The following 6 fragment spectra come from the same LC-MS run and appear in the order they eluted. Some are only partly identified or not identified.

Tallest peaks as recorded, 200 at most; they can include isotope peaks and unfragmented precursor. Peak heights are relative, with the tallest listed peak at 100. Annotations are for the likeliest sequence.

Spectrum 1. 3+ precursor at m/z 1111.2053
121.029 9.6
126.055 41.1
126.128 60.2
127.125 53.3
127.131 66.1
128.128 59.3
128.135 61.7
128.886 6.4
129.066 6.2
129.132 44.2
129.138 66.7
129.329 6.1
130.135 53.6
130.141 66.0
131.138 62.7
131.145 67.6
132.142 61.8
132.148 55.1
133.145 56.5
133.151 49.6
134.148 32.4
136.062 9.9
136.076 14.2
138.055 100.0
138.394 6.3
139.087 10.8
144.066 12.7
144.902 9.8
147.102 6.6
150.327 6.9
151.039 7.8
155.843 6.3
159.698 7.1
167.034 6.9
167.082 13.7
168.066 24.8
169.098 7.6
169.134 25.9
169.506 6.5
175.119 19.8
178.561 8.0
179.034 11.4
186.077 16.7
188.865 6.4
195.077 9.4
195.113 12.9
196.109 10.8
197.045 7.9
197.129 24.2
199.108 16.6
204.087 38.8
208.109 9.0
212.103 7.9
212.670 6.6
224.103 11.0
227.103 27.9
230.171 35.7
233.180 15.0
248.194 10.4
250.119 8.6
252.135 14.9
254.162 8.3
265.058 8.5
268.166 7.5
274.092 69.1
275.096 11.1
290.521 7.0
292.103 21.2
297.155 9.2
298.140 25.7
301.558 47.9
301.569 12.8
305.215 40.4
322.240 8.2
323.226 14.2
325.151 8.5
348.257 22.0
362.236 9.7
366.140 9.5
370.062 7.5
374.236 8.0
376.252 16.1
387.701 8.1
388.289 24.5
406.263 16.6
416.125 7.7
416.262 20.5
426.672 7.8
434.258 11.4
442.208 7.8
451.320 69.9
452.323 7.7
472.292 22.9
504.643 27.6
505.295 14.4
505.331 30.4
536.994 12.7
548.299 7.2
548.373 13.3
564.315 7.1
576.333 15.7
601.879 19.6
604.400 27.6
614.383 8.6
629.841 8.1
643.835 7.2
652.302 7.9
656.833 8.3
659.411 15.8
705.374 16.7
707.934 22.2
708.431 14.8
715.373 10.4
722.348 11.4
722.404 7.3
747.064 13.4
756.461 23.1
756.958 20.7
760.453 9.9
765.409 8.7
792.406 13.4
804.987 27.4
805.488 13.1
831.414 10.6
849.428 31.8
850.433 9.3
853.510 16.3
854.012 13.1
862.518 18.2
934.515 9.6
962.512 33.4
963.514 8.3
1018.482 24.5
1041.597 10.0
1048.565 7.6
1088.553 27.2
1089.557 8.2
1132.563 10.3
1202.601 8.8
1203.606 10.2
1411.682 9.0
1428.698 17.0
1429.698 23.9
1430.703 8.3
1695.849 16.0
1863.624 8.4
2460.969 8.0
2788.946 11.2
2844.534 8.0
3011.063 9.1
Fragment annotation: 126.128 = tag reporter | 127.125 = tag reporter | 127.131 = tag reporter | 128.128 = tag reporter | 128.135 = tag reporter | 129.132 = tag reporter | 129.138 = tag reporter | 130.135 = tag reporter | 130.141 = tag reporter | 131.138 = tag reporter | 131.145 = tag reporter | 132.142 = tag reporter | 132.148 = tag reporter | 133.145 = tag reporter | 133.151 = tag reporter | 134.148 = tag reporter | 175.119 = y1 | 305.215 = intact tag | 348.257 = a1 | 376.252 = b1 | 416.262 = y4 | 505.295 = b2 | 576.333 = b3 | 705.374 = b4 | 715.373 = y7-CH4SO | 792.406 = b5 | 831.414 = b6-H2O | 849.428 = b6 | 850.433 = b6+i | 934.515 = a7 | 962.512 = b7 | 963.514 = b7+i | 1018.482 = y10-CH4SO | 1088.553 = b9-H3PO4 | 1089.557 = b9-H3PO4+i | 1202.601 = y12-CH4SO | 1203.606 = y12-CH4SO+i | 1428.698 = y14-CH4SO | 1429.698 = y14-CH4SO+i | 1430.703 = y14-CH4SO+2i | 1695.849 = y17-CH4SO
Proposed peptides:
#1 [TMTpro]-AEAESGLGS[Phospho]PTSTPVAPEALSSEM[Oxidation]SELGAR, probability 0.45
#2 [TMTpro]-AEAESGLGSPTSTPVAPEALS[Phospho]SEM[Oxidation]SELGAR, probability 0.15
#3 [TMTpro]-AEAESGLGSPTSTPVAPEALSS[Phospho]EM[Oxidation]SELGAR, probability 0.10
#4 [TMTpro]-AEAESGLGSPTST[Phospho]PVAPEALSSEM[Oxidation]SELGAR, probability 0.05

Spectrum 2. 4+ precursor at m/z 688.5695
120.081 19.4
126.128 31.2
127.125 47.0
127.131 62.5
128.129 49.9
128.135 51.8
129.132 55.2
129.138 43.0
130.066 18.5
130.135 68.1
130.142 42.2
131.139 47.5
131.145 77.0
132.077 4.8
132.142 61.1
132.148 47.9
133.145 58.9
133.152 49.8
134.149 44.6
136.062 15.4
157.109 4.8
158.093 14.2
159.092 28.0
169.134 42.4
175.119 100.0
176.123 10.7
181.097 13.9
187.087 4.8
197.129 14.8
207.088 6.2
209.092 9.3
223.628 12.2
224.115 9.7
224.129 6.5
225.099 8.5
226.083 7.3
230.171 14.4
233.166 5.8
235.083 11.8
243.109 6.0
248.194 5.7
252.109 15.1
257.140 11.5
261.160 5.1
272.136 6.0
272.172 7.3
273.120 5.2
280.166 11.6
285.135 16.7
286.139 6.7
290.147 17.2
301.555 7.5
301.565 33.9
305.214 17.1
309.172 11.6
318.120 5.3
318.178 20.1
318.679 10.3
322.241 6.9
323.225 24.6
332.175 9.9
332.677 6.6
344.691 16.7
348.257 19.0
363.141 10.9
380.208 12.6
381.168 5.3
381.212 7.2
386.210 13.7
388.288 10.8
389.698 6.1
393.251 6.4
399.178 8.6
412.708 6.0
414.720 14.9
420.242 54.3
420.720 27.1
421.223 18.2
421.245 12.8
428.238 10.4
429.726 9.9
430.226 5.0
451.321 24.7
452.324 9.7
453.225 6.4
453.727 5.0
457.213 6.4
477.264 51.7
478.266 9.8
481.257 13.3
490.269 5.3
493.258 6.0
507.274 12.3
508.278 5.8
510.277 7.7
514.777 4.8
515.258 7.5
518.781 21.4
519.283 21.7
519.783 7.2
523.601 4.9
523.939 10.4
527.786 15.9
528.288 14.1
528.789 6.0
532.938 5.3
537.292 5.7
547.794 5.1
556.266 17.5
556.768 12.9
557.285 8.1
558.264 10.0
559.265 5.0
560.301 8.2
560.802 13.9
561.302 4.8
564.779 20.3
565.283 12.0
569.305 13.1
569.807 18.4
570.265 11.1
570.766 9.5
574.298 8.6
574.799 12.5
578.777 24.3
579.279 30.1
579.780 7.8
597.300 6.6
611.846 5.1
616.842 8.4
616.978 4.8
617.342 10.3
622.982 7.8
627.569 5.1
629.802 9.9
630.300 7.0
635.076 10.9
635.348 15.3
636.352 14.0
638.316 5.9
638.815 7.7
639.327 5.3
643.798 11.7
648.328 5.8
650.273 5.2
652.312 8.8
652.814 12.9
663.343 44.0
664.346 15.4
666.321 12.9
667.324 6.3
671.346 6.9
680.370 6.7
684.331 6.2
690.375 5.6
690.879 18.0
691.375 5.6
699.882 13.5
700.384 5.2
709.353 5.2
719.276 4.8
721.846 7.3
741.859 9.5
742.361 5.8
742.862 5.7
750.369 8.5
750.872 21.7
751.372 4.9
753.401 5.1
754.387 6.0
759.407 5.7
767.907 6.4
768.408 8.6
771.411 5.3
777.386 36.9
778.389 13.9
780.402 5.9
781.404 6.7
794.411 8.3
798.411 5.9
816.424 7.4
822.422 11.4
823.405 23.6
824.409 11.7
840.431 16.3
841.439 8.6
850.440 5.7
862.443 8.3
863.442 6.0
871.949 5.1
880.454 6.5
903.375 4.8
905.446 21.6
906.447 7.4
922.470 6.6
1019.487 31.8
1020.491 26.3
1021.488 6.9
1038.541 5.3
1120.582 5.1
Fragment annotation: 120.081 = immonium F | 126.128 = tag reporter | 127.125 = tag reporter | 127.131 = tag reporter | 128.129 = tag reporter | 128.135 = tag reporter | 129.132 = tag reporter | 129.138 = tag reporter | 130.135 = tag reporter | 130.142 = tag reporter | 131.139 = tag reporter | 131.145 = tag reporter | 132.142 = tag reporter | 132.148 = tag reporter | 133.145 = tag reporter | 133.152 = tag reporter | 134.149 = tag reporter | 157.109 = y1-H2O | 158.093 = y1-NH3 | 159.092 = immonium W | 175.119 = y1 | 176.123 = y1+i | 223.628 = y3^2 | 224.129 = y3^2+i | 272.136 = y2-H2O | 273.120 = y2-NH3 | 290.147 = y2 | 305.214 = intact tag | 344.691 = y5^2 | 386.210 = y6-H3PO4^2 | 399.178 = int NHF | 420.242 = b1 | 421.245 = b1+i | 428.238 = y3-H2O | 429.726 = y7-H3PO4^2 | 430.226 = y7-H3PO4^2+i | 477.264 = b2 | 478.266 = b2+i | 527.786 = y9-H3PO4^2 | 528.288 = y9-H3PO4^2+i | 528.789 = y9-H3PO4^2+2i | 557.285 = y4-H2O | 558.264 = y4-NH3 | 559.265 = y4-NH3+i | 570.265 = b7-NH3^2 | 570.766 = b7-NH3^2+i | 578.777 = b7^2 | 579.279 = b7^2+i | 579.780 = b7^2+2i | 635.348 = a3 | 636.352 = a3+i | 643.798 = b8-NH3^2 | 652.312 = b8^2 | 652.814 = b8^2+i | 663.343 = b3 | 664.346 = b3+i | 671.346 = y5-NH3 | 750.369 = b10-H3PO4^2 | 750.872 = b10-H3PO4^2+i | 751.372 = b10-H3PO4^2+2i | 771.411 = y6-H3PO4 | 777.386 = b4 | 778.389 = b4+i | 905.446 = b5 | 906.447 = b5+i | 1019.487 = b6 | 1020.491 = b6+i | 1021.488 = b6+2i
Proposed peptides:
#1 [TMTpro]-DGWNQNHFIT[Phospho]PVST[Phospho]LERDR with an M+2 precursor, probability 0.80
#2 [TMTpro]-DGWNQNHFIT[Phospho]PVS[Phospho]TLERDR with an M+2 precursor, probability 0.15

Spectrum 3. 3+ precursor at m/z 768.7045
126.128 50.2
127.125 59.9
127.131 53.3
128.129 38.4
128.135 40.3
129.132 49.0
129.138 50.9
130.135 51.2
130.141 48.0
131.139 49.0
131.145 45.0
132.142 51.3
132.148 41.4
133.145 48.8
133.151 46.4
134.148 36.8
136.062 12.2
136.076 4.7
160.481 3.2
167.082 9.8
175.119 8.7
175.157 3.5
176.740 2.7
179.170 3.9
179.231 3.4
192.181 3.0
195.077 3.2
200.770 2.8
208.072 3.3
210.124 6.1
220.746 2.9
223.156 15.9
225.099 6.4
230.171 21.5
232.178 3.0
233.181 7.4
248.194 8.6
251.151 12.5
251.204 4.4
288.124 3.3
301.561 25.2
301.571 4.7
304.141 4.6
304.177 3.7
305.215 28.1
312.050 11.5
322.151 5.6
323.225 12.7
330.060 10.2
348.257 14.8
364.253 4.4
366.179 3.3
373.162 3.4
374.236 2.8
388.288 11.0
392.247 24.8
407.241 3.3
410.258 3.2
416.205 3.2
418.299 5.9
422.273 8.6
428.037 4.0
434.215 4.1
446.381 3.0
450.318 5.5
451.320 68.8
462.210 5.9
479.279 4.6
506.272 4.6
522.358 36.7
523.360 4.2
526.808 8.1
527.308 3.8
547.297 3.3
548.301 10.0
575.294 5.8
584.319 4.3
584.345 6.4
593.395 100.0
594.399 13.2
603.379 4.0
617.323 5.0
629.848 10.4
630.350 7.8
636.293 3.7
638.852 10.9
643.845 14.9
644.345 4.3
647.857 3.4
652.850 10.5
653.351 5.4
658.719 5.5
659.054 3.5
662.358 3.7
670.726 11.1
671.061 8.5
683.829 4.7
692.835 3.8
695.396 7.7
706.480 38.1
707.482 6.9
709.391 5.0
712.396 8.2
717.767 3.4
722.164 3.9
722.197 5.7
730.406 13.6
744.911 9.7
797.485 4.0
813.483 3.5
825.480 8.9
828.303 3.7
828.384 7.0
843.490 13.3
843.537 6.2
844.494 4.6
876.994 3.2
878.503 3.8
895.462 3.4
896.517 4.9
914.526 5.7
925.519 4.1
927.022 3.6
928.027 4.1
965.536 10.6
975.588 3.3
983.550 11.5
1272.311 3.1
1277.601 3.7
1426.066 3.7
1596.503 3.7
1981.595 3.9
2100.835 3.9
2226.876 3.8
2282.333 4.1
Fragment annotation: 126.128 = tag reporter | 127.125 = tag reporter | 127.131 = tag reporter | 128.129 = tag reporter | 128.135 = tag reporter | 129.132 = tag reporter | 129.138 = tag reporter | 130.135 = tag reporter | 130.141 = tag reporter | 131.139 = tag reporter | 131.145 = tag reporter | 132.142 = tag reporter | 132.148 = tag reporter | 133.145 = tag reporter | 133.151 = tag reporter | 134.148 = tag reporter | 304.141 = int PSH-H2O | 305.215 = intact tag | 322.151 = int PSH | 364.253 = a1 | 392.247 = b1 | 422.273 = y5^2 | 451.320 = y1 | 479.279 = b2 | 506.272 = int PSHIA | 522.358 = y2 | 523.360 = y2+i | 548.301 = b3-H3PO4 | 584.345 = y9-H3PO4^2 | 593.395 = y3 | 594.399 = y3+i | 706.480 = y4 | 707.482 = y4+i | 828.384 = b5-H3PO4 | 843.537 = y5
Proposed peptides:
#1 [TMTpro]-SSS[Phospho]S[Phospho]LLAS[Phospho]PSHIAAK[TMTpro], probability 0.85
#2 [TMTpro]-SSS[Phospho]S[Phospho]LLASPS[Phospho]HIAAK[TMTpro], probability 0.05
Precursor error: +2.4 ppm

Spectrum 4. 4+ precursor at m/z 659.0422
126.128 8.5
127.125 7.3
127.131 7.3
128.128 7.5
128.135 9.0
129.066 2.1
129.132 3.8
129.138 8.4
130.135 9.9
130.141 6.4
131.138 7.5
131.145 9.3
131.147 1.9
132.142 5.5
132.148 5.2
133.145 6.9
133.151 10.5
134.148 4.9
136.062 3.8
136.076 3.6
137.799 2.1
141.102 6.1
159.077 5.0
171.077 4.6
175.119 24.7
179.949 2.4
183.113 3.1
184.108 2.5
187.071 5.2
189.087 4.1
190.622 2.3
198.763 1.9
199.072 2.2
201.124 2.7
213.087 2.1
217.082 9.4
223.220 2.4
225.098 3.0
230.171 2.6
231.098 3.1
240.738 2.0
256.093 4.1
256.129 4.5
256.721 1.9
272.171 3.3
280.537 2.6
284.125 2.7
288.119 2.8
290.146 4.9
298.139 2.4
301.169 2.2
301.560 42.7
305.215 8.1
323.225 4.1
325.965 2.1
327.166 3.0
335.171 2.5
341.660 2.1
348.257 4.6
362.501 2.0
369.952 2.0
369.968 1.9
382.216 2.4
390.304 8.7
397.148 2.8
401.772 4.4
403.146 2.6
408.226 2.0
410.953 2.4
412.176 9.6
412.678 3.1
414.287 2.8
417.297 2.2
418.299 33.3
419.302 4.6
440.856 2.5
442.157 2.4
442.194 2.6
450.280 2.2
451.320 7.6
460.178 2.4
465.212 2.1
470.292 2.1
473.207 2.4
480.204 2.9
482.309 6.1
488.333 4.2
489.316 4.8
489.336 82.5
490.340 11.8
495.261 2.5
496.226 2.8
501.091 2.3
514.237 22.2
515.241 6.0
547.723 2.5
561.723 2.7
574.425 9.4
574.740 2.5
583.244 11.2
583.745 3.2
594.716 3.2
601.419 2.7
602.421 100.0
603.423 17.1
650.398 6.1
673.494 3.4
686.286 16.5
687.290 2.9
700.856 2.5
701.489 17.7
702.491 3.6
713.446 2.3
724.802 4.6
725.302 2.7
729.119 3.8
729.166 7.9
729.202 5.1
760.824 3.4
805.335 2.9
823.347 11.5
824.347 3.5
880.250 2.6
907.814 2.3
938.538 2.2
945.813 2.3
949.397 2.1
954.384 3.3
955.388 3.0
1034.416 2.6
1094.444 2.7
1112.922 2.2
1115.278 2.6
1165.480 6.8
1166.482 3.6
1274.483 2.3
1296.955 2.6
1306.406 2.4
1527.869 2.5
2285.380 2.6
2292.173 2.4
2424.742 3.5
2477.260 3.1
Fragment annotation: 126.128 = tag reporter | 127.125 = tag reporter | 127.131 = tag reporter | 128.128 = tag reporter | 128.135 = tag reporter | 129.132 = tag reporter | 129.138 = tag reporter | 130.135 = tag reporter | 130.141 = tag reporter | 131.138 = tag reporter | 131.145 = tag reporter | 131.147 = tag reporter | 132.142 = tag reporter | 132.148 = tag reporter | 133.145 = tag reporter | 133.151 = tag reporter | 134.148 = tag reporter | 159.077 = int DA-CO | 175.119 = y1 | 183.113 = int VT-H2O | 187.071 = int DA | 189.087 = int TD-CO | 199.072 = int TD-H2O | 201.124 = int VT | 217.082 = int TD | 225.098 = int SH | 288.119 = int TDA | 290.146 = y2 | 305.215 = intact tag | 390.304 = a1 | 397.148 = int HGDS | 403.146 = int TDAD | 412.176 = y7^2 | 412.678 = y7^2+i | 418.299 = b1 | 419.302 = b1+i | 489.336 = b2 | 490.340 = b2+i | 496.226 = y4-H2O | 514.237 = y4 | 515.241 = y4+i | 547.723 = y10-H3PO4^2 | 574.425 = a3 | 583.244 = y11-H3PO4^2 | 583.745 = y11-H3PO4^2+i | 602.421 = b3 | 603.423 = b3+i | 673.494 = a4 | 686.286 = y6 | 687.290 = y6+i | 701.489 = b4 | 702.491 = b4+i | 805.335 = y7-H2O | 823.347 = y7 | 824.347 = y7+i | 954.384 = y8 | 955.388 = y8+i | 1094.444 = y10-H3PO4 | 1165.480 = y11-H3PO4 | 1166.482 = y11-H3PO4+i
Proposed peptides:
#1 [TMTpro]-LALVTDADS[Phospho]VAS[Phospho]AMHGDSHDR with an M+1 precursor, probability 0.65
#2 [TMTpro]-LALVT[Phospho]DADSVAS[Phospho]AMHGDSHDR with an M+1 precursor, probability 0.30

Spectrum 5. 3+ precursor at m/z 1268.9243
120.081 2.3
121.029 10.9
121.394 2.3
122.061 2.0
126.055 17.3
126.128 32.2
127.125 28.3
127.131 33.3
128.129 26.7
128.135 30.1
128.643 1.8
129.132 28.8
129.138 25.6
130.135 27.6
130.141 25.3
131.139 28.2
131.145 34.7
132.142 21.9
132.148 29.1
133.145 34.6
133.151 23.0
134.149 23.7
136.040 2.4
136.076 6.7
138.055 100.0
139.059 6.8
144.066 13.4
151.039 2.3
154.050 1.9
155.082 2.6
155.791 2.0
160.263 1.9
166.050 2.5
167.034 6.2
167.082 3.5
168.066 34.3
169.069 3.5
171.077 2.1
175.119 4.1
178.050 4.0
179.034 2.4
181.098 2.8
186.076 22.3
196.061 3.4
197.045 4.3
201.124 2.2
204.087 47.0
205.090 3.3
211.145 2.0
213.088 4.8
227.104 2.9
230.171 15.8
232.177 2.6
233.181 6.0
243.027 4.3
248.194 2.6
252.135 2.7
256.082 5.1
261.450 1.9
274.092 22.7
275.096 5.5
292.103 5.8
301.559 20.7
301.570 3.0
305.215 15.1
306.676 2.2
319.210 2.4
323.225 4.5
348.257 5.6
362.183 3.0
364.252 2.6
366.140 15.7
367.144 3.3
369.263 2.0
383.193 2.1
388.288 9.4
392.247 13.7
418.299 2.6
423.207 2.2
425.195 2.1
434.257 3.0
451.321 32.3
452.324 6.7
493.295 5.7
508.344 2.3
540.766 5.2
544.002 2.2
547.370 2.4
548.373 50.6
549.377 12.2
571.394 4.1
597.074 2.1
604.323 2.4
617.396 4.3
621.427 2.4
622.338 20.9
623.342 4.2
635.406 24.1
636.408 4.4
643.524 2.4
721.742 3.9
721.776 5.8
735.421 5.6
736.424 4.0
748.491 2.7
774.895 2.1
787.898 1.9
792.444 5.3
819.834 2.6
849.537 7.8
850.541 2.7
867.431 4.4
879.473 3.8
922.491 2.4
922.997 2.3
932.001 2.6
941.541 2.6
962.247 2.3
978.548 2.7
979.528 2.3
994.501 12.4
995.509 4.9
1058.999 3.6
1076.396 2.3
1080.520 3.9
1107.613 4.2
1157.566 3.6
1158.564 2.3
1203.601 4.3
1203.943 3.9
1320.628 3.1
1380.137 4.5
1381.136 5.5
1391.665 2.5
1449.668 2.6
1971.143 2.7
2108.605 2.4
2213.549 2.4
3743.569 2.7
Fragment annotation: 126.128 = tag reporter | 127.125 = tag reporter | 127.131 = tag reporter | 128.129 = tag reporter | 128.135 = tag reporter | 129.132 = tag reporter | 129.138 = tag reporter | 130.135 = tag reporter | 130.141 = tag reporter | 131.139 = tag reporter | 131.145 = tag reporter | 132.142 = tag reporter | 132.148 = tag reporter | 133.145 = tag reporter | 133.151 = tag reporter | 134.149 = tag reporter | 136.076 = immonium Y | 305.215 = intact tag | 364.252 = a1 | 392.247 = b1 | 451.321 = y1 | 452.324 = y1+i | 493.295 = b2 | 548.373 = y2 | 549.377 = y2+i | 604.323 = b3-H2O | 617.396 = y3-H2O | 622.338 = b3 | 623.342 = b3+i | 635.406 = y3 | 636.408 = y3+i | 735.421 = b4 | 736.424 = b4+i | 748.491 = y4 | 792.444 = b5 | 849.537 = y5 | 850.541 = y5+i | 879.473 = b6 | 994.501 = b7 | 995.509 = b7+i | 1157.566 = b8 | 1158.564 = b8+i | 1320.628 = b9 | 1449.668 = b10
Proposed peptides:
#1 [TMTpro]-STELGSDYYELSDSRGS[Phospho]AQES[Phospho]LDTISPK[TMTpro] with an M+1 precursor, probability 0.25
#2 [TMTpro]-STELGSDYYELSDS[Phospho]RGSAQES[Phospho]LDTISPK[TMTpro] with an M+1 precursor, probability 0.25
#3 [TMTpro]-STELGSDYYELS[Phospho]DSRGSAQES[Phospho]LDTISPK[TMTpro] with an M+1 precursor, probability 0.25
#4 [TMTpro]-STELGSDYYELSDS[Phospho]RGS[Phospho]AQESLDTISPK[TMTpro] with an M+1 precursor, probability 0.10

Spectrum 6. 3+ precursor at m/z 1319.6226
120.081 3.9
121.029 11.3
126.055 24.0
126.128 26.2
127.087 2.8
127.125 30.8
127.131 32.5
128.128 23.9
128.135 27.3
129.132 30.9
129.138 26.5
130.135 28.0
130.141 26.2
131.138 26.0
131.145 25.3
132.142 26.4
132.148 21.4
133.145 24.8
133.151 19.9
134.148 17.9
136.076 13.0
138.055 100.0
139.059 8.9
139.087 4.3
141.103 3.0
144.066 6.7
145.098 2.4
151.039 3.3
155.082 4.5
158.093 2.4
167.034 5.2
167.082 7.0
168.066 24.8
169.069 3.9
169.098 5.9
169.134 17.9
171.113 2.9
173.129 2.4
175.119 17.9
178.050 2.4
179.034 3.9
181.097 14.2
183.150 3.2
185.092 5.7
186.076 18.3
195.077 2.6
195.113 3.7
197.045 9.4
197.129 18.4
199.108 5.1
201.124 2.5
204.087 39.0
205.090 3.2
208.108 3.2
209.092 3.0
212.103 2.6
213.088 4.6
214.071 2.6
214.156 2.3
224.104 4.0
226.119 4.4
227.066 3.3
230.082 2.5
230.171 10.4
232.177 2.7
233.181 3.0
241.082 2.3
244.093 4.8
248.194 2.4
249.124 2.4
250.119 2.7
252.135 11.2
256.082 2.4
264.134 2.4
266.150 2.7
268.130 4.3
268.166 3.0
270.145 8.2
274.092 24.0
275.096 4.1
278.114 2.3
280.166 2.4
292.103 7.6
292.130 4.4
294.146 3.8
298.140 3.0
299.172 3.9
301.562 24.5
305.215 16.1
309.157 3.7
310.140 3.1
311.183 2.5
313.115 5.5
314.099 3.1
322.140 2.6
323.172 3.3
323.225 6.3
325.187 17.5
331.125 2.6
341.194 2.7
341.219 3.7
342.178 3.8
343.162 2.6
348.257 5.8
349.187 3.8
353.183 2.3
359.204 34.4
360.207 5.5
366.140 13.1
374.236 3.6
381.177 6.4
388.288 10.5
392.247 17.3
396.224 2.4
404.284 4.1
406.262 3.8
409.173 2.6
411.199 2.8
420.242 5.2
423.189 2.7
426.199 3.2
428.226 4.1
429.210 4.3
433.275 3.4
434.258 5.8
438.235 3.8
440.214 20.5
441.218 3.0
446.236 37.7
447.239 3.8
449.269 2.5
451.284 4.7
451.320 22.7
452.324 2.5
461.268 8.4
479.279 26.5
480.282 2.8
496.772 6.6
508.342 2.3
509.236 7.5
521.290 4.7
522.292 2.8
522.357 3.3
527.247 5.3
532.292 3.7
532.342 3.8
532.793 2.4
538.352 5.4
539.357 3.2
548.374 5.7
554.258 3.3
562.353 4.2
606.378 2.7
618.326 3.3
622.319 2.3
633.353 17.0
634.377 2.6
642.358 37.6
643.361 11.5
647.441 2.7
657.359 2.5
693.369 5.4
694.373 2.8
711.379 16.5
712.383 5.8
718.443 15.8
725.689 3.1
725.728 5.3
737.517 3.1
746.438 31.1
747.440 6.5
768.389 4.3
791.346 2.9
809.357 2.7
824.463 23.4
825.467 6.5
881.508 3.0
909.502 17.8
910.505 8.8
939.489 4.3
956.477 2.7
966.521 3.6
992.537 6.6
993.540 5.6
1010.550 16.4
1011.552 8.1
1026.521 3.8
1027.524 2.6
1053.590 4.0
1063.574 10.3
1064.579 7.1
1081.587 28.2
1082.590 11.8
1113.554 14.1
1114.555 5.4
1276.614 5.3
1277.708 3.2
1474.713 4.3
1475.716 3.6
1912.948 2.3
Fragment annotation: 126.128 = tag reporter | 127.125 = tag reporter | 127.131 = tag reporter | 128.128 = tag reporter | 128.135 = tag reporter | 129.132 = tag reporter | 129.138 = tag reporter | 130.135 = tag reporter | 130.141 = tag reporter | 131.138 = tag reporter | 131.145 = tag reporter | 132.142 = tag reporter | 132.148 = tag reporter | 133.145 = tag reporter | 133.151 = tag reporter | 134.148 = tag reporter | 136.076 = immonium Y | 158.093 = y1-NH3 | 175.119 = y1 | 252.135 = int TAP-H2O | 268.166 = int PGL | 270.145 = int TAP | 305.215 = intact tag | 313.115 = int QDS-H2O | 325.187 = int PVQ | 331.125 = int QDS | 341.194 = y3-H2O | 342.178 = y3-NH3 | 343.162 = int VQD | 359.204 = y3 | 360.207 = y3+i | 392.247 = b1 | 396.224 = int APVQ | 428.226 = y4-H2O | 429.210 = y4-NH3 | 440.214 = int PVQD | 441.218 = int PVQD+i | 446.236 = y4 | 447.239 = y4+i | 451.284 = a2 | 461.268 = b2-H2O | 479.279 = b2 | 480.282 = b2+i | 527.247 = int PVQDS | 633.353 = b4 | 642.358 = y6 | 643.361 = y6+i | 711.379 = y7-H3PO4 | 712.383 = y7-H3PO4+i | 718.443 = a5 | 746.438 = b5 | 747.440 = b5+i | 791.346 = y7-H2O | 809.357 = y7 | 824.463 = y8-H3PO4 | 825.467 = y8-H3PO4+i | 881.508 = a6 | 909.502 = b6 | 910.505 = b6+i | 939.489 = y9-H3PO4 | 992.537 = b7-H2O | 993.540 = b7-H2O+i | 1010.550 = b7 | 1011.552 = b7+i | 1026.521 = y10-H3PO4 | 1027.524 = y10-H3PO4+i | 1053.590 = a8 | 1063.574 = b8-H2O | 1064.579 = b8-H2O+i | 1081.587 = b8 | 1082.590 = b8+i | 1113.554 = y11-H3PO4 | 1114.555 = y11-H3PO4+i | 1276.614 = y12-H3PO4 | 1277.708 = b10 | 1474.713 = y14-H3PO4 | 1475.716 = y14-H3PO4+i
Proposed peptides:
#1 [TMTpro]-SSPGLYTAPVQDSLQPTAVS[Phospho]PTYSSDIS[Phospho]PVSPSR with an M+1 precursor, probability 0.75
#2 [TMTpro]-SSPGLYTAPVQDS[Phospho]LQPTAVSPTYSSDIS[Phospho]PVSPSR with an M+1 precursor, probability 0.10
#3 [TMTpro]-SSPGLYTAPVQDSLQPT[Phospho]AVSPTYSSDIS[Phospho]PVSPSR with an M+1 precursor, probability 0.10

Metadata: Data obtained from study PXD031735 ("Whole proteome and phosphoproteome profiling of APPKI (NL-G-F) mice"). Origin (species): Mus musculus. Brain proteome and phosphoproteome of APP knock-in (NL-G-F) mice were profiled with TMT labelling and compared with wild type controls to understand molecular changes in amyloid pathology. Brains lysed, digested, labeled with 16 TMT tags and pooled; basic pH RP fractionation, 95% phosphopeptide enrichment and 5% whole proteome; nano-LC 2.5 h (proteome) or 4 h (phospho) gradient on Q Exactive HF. Sample details: material: brain. Enzyme: trypsin. Fragmentation was carried out by HCD, with Q Exactive HF as the instrument.